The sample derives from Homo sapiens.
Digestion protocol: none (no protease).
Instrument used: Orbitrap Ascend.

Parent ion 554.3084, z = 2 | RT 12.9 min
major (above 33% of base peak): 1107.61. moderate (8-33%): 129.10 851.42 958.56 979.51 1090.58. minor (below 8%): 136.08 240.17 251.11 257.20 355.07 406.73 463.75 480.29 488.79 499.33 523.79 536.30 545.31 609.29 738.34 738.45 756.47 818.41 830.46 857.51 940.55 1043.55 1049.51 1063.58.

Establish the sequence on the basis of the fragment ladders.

The precursor sits at m/z 554.3084 with charge 2+, so the neutral mass is 1106.602 Da.

y-ion series, C-terminus onward, starting at 19.018 (water plus a proton):
y2 251.11: +232.09 = a gap that could be M + T
y 609.29: +358.18 = a gap (residues unknown)
y 738.34: +129.05 = E
y 851.42: +113.08 = L/I
y 979.51: +128.09 = K
MH+ exceeds the last y ion by 128.10, corresponding to K

b series, N-terminal residue first, counted from a proton (1.007):
b2 257.20: +256.19 = possibly K + K
b4 499.33: +242.13 = a gap that could be E + L/I, or K + N
b6 756.47: +257.14 = a gap that could be E + K, or R + T
b7 857.51: +101.04 = T
b8 958.56: +101.05 = T
Last b -> MH+ - H2O (whole peptide): 131.04 = M

What the steps support is KKLE<257.14>TTM; they leave the rest open. Mass does not tell L from I, so L stands for either.

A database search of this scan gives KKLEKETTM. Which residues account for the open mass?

KE accounts for the 257.14 gap (calc. 257.138).
Its calculated mass is 1106.601 Da, and the precursor gives 1106.602.

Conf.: 99%
Peak annotations: b2-NH3 (240.17) | y2 (251.11) | b2 (257.20) | b4 (499.33) | p-H2O 2+ (545.31) | y5 (609.29) | y6 (738.34) | b6-H2O (738.45) | b6 (756.47) | y7 (851.42) | b7 (857.51) | b8-H2O (940.55) | b8 (958.56) | y8 (979.51) | p (1107.61)